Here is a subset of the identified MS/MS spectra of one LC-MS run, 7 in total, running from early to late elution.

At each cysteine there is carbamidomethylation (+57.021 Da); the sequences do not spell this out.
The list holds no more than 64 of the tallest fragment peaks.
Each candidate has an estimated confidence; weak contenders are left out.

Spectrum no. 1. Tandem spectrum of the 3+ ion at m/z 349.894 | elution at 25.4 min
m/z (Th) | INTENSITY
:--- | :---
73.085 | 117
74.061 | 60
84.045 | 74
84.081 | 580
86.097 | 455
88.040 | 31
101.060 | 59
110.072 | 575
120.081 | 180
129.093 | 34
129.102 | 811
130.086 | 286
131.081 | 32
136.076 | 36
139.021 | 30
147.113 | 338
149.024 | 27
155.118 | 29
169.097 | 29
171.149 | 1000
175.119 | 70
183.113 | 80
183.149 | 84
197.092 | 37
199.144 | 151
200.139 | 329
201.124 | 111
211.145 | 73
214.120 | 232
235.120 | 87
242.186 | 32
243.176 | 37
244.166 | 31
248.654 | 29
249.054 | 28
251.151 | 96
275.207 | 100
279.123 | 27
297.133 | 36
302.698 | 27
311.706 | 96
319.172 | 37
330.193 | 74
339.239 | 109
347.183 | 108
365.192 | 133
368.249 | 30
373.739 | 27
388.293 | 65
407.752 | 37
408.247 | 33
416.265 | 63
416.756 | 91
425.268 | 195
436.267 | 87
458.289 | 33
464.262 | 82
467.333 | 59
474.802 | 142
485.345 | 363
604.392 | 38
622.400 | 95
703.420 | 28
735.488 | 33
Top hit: VVNLHPLKK
Chance of being right: 0.99
Alternative assignments: none found
Identified fragments: 147.11 is y1 | 74.06 is y1^2+ | 275.21 is y2 | 388.29 is y3 | 485.35 is y4 | 243.18 is y4^2+ | 622.40 is y5 | 311.71 is y5^2+ | 735.49 is y6 | 368.25 is y6^2+ | 425.27 is y7^2+ | 474.80 is y8^2+ | 199.14 is b2 | 129.10 is y1-H2O | 130.09 is y1-NH3 | 467.33 is y4-H2O | 416.76 is y7-NH3^2+ | 171.15 is a2 | 183.15 is int. PL-CO | 211.15 is int. PL | 214.12 is int. VN | 235.12 is int. HP | 242.19 is int. LK | 251.15 is int. LH | 339.24 is int. PLK | 365.19 is int. NLH | 464.26 is int. VNLH | 84.08 is imm. K-NH3 | 86.10 is imm. L/I | 110.07 is imm. H

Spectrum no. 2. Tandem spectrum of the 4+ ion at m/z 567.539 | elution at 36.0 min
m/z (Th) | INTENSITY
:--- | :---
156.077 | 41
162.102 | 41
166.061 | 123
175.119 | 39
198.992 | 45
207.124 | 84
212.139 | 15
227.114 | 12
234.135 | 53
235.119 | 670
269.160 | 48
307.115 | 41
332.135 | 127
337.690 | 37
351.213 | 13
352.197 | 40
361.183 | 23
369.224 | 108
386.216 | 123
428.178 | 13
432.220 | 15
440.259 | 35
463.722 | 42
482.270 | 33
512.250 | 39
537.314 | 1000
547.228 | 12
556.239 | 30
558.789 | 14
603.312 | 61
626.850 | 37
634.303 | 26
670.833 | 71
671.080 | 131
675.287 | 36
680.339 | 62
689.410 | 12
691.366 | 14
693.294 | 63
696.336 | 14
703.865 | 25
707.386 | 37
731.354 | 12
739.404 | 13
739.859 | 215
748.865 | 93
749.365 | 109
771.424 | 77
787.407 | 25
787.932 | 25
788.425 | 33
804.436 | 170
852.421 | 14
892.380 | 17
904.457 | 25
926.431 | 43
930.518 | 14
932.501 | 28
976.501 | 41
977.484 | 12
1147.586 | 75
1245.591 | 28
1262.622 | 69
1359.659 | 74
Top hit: HPDSQQPPQPLRDPHPAPPR
Chance of being right: 0.99
Alternative assignments: none found
Identified fragments: 175.12 is y1 | 369.22 is y3 | 440.26 is y4 | 537.31 is y5 | 269.16 is y5^2+ | 337.69 is y6^2+ | 771.42 is y7 | 386.22 is y7^2+ | 626.85 is y11^2+ | 739.40 is y13^2+ | 787.93 is y14^2+ | 235.12 is b2 | 693.29 is b6 | 748.87 is b13^2+ | 351.21 is y3-H2O | 352.20 is y3-NH3 | 332.14 is b3-H2O | 547.23 is b5-H2O | 675.29 is b6-H2O | 739.86 is b13-H2O^2+ | 207.12 is a2 | 428.18 is int. PDSQ | 482.27 is int. PLRD | 556.24 is int. PDSQQ | 689.41 is int. PPQPLR | 707.39 is int. PQPLRD | 749.37 is b13^2+ isotope

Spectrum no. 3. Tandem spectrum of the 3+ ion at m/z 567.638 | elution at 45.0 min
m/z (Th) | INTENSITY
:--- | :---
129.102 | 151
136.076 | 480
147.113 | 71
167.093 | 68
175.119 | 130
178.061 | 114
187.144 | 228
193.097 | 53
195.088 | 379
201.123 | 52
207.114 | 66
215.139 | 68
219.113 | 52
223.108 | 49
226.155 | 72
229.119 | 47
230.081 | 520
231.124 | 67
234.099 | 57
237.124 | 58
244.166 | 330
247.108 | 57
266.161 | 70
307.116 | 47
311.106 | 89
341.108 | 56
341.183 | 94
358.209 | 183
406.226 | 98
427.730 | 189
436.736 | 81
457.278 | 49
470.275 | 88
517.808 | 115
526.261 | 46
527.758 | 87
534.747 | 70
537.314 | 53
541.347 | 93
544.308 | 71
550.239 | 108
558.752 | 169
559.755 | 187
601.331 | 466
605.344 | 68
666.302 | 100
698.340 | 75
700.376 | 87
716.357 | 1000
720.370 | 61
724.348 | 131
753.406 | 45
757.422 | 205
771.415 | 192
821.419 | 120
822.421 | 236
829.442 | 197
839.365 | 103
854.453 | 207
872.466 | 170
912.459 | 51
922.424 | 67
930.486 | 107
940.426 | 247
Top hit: KHGLTYATIDGSVNPK
Chance of being right: 0.99
Alternative assignments: none found
Identified fragments: 147.11 is y1 | 244.17 is y2 | 358.21 is y3 | 457.28 is y4 | 544.31 is y5 | 601.33 is y6 | 716.36 is y7 | 829.44 is y8 | 930.49 is y9 | 266.16 is b2 | 537.31 is b5 | 700.38 is b6 | 771.42 is b7 | 872.47 is b8 | 436.74 is b8^2+ | 129.10 is y1-H2O | 226.16 is y2-H2O | 341.18 is y3-NH3 | 698.34 is y7-H2O | 753.41 is b7-H2O | 854.45 is b8-H2O | 427.73 is b8-H2O^2+ | 720.37 is b14-H2O^2+ | 167.09 is int. HG-CO | 187.14 is int. LT-CO | 195.09 is int. HG | 201.12 is int. ID-CO | 215.14 is int. LT | 229.12 is int. ID | 136.08 is imm. Y

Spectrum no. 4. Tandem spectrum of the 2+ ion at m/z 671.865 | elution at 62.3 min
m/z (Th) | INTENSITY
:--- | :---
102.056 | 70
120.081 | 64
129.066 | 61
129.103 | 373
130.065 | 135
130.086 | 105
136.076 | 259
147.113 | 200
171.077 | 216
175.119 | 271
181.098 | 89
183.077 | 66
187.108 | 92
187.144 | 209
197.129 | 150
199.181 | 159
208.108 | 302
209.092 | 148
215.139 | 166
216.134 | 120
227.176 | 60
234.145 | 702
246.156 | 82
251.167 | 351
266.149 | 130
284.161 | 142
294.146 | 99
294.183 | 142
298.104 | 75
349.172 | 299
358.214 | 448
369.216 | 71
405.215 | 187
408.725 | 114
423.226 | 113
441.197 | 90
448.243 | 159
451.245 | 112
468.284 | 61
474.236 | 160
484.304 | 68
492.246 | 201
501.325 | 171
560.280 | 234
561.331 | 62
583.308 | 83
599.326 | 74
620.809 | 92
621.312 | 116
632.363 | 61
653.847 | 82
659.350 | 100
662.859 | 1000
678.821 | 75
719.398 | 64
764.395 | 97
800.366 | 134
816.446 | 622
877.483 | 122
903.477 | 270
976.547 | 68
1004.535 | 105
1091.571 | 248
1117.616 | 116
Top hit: QPLTSPSALVDSK
Chance of being right: 0.99
Alternative assignments: none found
Identified fragments: 147.11 is y1 | 234.15 is y2 | 349.17 is y3 | 448.24 is y4 | 561.33 is y5 | 632.36 is y6 | 719.40 is y7 | 816.45 is y8 | 408.73 is y8^2+ | 903.48 is y9 | 1004.54 is y10 | 1117.62 is y11 | 129.10 is y1-H2O | 130.09 is y1-NH3 | 216.13 is y2-H2O | 599.33 is y12-NH3^2+ | 208.11 is b2-H2O | 209.09 is b2-NH3 | 423.23 is b4-NH3 | 764.40 is b8-H2O | 877.48 is b9-H2O | 976.55 is b10-H2O | 1091.57 is b11-H2O | 662.86 is parent-H2O^2+ | 187.14 is int. LT-CO | 197.13 is int. LT-H2O | 215.14 is int. LT | 369.22 is int. PSAL | 468.28 is int. PSALV | 583.31 is int. PLTSPS

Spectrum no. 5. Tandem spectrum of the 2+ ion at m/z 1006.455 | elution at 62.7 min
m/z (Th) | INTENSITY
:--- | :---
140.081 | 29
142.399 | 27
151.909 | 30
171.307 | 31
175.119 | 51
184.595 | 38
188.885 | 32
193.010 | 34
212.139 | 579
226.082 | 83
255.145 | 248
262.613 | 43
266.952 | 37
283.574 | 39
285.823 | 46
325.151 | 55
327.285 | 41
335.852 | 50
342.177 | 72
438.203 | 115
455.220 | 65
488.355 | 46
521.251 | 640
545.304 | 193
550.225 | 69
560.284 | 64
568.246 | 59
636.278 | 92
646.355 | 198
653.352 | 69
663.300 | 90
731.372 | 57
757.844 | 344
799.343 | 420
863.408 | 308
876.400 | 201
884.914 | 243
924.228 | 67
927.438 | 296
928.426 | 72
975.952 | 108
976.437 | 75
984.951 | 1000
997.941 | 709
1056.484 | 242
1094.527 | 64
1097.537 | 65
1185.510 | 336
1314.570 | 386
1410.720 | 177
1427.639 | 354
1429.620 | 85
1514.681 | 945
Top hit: (+43.01)-SNPRSLEEEKYDMSGAR
Chance of being right: 0.90
Alternative assignments: none found
Identified fragments: 175.12 is y1 | 521.25 is y5 | 636.28 is y6 | 799.34 is y7 | 927.44 is y8 | 1056.48 is y9 | 1185.51 is y10 | 1314.57 is y11 | 1427.64 is y12 | 1514.68 is y13 | 757.84 is y13^2+ | 455.22 is y8-H2O^2+ | 568.25 is b5-NH3 | 997.94 is parent-NH3^2+

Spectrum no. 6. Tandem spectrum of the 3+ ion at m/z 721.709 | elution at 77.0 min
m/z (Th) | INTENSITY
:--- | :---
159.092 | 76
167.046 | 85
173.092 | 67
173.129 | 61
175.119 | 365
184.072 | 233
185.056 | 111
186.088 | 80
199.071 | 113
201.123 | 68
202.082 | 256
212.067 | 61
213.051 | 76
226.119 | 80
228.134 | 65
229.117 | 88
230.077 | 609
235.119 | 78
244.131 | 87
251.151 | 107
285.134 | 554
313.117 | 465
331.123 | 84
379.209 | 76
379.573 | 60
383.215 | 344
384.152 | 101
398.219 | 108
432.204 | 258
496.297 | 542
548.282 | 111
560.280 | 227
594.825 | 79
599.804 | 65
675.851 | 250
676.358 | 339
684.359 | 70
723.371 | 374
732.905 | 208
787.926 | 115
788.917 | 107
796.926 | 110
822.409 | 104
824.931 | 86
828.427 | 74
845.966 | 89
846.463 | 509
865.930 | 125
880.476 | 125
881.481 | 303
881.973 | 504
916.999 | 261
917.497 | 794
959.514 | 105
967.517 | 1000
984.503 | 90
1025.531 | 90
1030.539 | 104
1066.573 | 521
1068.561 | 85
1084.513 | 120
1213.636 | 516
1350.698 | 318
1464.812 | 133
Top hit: NDTAAVQLHFVSGNNVLAHR
Chance of being right: 0.99
Alternative assignments: none found
Identified fragments: 175.12 is y1 | 383.22 is y3 | 496.30 is y4 | 880.48 is y8 | 967.52 is y9 | 1066.57 is y10 | 1213.64 is y11 | 1350.70 is y12 | 675.85 is y12^2+ | 845.97 is y15^2+ | 881.48 is y16^2+ | 917.00 is y17^2+ | 230.08 is b2 | 331.12 is b3 | 787.93 is y14-NH3^2+ | 212.07 is b2-H2O | 213.05 is b2-NH3 | 313.12 is b3-H2O | 384.15 is b4-H2O | 202.08 is a2 | 173.09 is int. TA | 226.12 is int. TAA-H2O | 228.13 is int. VQ | 244.13 is int. TAA | 251.15 is int. LH | 285.13 is int. HF | 379.21 is int. QLH | 398.22 is int. LHF | 676.36 is y12^2+ isotope

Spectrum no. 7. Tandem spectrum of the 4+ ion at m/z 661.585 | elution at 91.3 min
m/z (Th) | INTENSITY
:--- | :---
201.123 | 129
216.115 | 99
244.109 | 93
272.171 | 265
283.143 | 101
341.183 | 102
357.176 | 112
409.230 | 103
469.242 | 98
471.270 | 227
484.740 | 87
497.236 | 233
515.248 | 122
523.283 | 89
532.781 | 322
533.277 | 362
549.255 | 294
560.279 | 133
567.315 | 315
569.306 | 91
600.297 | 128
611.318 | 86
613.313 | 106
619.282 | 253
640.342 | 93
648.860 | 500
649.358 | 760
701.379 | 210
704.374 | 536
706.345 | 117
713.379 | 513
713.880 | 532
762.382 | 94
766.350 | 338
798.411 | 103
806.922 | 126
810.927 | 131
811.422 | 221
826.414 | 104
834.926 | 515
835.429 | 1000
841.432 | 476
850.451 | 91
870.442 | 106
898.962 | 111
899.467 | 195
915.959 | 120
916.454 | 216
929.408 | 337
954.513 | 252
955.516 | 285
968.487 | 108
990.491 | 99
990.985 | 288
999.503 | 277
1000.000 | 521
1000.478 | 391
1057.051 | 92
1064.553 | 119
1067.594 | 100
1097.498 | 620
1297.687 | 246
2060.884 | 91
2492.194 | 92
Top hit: ASSSSLIGGSGAGWEGTALLHHGSYIK
Chance of being right: 0.90
Alternative assignments: none found
Identified fragments: 567.32 is y5 | 704.37 is y6 | 841.43 is y7 | 954.51 is y8 | 1067.59 is y9 | 648.86 is y12^2+ | 713.38 is y13^2+ | 834.93 is y15^2+ | 870.44 is y16^2+ | 898.96 is y17^2+ | 999.50 is y20^2+ | 469.24 is y8-NH3^2+ | 640.34 is y12-NH3^2+ | 826.41 is y15-NH3^2+ | 990.49 is y20-H2O^2+ | 990.99 is y20-NH3^2+ | 515.25 is b6-H2O | 649.36 is y12^2+ isotope | 713.88 is y13^2+ isotope | 835.43 is y15^2+ isotope | 899.47 is y17^2+ isotope | 955.52 is y8 isotope | 1000.00 is y20^2+ isotope

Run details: The sample originates from Homo sapiens. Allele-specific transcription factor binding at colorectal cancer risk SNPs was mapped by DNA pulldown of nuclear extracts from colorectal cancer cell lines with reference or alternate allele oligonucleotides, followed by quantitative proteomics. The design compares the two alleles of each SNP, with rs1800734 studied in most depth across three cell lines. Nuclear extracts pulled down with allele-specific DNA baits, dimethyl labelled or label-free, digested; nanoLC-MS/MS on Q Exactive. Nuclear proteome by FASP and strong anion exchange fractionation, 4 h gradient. The sample: strain: COLO320. enzyme=trypsin. Fragmentation was done with HCD.